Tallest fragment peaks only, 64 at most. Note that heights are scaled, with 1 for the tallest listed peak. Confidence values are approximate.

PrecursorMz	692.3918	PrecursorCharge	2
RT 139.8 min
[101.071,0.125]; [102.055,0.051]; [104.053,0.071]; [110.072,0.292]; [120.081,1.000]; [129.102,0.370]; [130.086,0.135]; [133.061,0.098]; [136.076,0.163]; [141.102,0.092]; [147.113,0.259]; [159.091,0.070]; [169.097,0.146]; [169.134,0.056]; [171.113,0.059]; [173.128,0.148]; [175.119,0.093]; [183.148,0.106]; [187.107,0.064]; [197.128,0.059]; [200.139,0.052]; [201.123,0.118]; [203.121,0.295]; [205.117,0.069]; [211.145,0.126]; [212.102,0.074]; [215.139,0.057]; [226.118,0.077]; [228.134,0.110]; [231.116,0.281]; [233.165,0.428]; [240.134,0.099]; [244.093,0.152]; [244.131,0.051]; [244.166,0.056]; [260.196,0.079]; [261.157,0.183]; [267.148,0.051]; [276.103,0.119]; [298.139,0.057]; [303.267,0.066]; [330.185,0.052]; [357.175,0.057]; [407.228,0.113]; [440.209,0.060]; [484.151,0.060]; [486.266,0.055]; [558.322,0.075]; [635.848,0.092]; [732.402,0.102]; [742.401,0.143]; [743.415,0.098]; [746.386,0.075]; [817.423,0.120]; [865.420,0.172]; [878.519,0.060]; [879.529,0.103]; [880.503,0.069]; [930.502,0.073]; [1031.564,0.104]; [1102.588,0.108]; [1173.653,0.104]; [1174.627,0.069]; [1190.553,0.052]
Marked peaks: y1 at 147.113 | y2 at 260.196 | y6 at 746.386 | y7 at 817.423 | y8 at 930.502 | y9 at 1031.564 | y10 at 1102.588 | y11 at 1173.653 | y12++ at 635.848 | b2 at 211.145 | b9 at 880.503 | y1-H2O at 129.102 | y1-NH3 at 130.086 | a2 at 183.148 | imm E at 102.055
Plausible peptides:
- LPAATLALEEDLK | very high
PTMs: none
Molecular formula: C62H106N14O21
Bond coverage: 10 of 12
From protein: Neurofibromin (NF1, P21359)
Neutral mass: 1382.769 Da
Stretches of unproven order: L8-E9, E10-D11

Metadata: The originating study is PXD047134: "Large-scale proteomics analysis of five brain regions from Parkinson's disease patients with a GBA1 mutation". Sample origin: Homo sapiens. Sample details: material: brain tissue; clinical group: control. Proteolysis: trypsin. Measured on Q Exactive HF (HCD).